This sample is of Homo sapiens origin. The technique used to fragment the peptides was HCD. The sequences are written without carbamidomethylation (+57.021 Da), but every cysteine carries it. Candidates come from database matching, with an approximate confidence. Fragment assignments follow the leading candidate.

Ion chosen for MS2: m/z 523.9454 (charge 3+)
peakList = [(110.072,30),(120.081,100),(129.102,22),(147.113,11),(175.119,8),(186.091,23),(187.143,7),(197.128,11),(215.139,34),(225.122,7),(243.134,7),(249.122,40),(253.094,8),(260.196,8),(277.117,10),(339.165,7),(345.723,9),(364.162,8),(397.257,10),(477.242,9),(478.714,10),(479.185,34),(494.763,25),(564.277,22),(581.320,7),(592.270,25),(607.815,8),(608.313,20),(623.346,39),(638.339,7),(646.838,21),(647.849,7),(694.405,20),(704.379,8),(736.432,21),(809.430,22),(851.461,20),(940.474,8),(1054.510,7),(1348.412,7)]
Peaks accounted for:
* 147.11 = y1
* 260.20 = y2
* 397.26 = y3
* 623.35 = y5
* 736.43 = y6
* 851.46 = y7
* 494.76 = y8++
* 607.82 = y10++
* 243.13 = b2
* 129.10 = y1-H2O
* 225.12 = b2-H2O
* 215.14 = a2
* 364.16 = int. PEH
* 477.24 = int. LPEH
* 479.19 = int. PEHD
* 592.27 = int. PEHDL
* 110.07 = H immonium
Putative IDs:
- ELLPEHDLPEHLK (confidence 0.99)
Elemental formula: C71H112N18O22 | Calculated monoisotopic mass: 1568.8199 Da | Error: -3.5 ppm | Matched intensity: 45% | Organism: Homo sapiens | Residues whose order the peaks leave open: E1-L2, P4-E5, P9-E10